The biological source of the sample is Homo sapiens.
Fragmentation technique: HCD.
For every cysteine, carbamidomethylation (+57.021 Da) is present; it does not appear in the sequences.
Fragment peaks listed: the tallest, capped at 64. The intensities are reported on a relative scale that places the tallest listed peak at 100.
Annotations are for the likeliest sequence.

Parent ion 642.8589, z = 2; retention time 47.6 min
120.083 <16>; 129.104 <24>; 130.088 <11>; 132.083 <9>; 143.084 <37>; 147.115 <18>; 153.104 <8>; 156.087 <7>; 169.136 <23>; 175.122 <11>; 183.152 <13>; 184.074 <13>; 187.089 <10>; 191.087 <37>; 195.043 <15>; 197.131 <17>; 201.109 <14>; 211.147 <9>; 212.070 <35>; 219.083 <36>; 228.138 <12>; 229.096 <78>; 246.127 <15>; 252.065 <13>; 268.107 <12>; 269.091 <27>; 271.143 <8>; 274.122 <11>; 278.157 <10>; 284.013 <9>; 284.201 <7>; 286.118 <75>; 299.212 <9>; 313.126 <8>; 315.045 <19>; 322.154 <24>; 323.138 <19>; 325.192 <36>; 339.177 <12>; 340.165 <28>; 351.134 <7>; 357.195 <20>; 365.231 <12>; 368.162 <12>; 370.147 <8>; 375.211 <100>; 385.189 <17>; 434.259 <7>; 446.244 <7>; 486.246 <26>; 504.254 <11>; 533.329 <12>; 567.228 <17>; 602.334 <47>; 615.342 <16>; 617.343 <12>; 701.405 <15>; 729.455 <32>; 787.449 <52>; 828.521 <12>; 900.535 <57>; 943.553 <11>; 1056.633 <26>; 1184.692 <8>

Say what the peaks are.
| m/z | ion |
|---|---|
| 147.115 | y1 |
| 278.157 | y2 |
| 375.211 | y3 |
| 504.254 | y4 |
| 617.343 | y5 |
| 787.449 | y7 |
| 900.535 | y8 |
| 1056.633 | y10 |
| 229.096 | b2 |
| 286.118 | b3 |
| 385.189 | b4 |
| 129.104 | y1-H2O |
| 130.088 | y1-NH3 |
| 486.246 | y4-H2O |
| 212.070 | b2-NH3 |
| 268.107 | b3-H2O |
| 269.091 | b3-NH3 |
| 368.162 | b4-NH3 |
| 357.195 | a4 |
| 271.143 | NGV internal |
| 284.201 | IGL internal |

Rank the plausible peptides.
- NNGVIGLLEPMK	fairly confident, 90%

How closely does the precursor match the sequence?
The computed m/z is 642.8527; the error is therefore +9.7 ppm.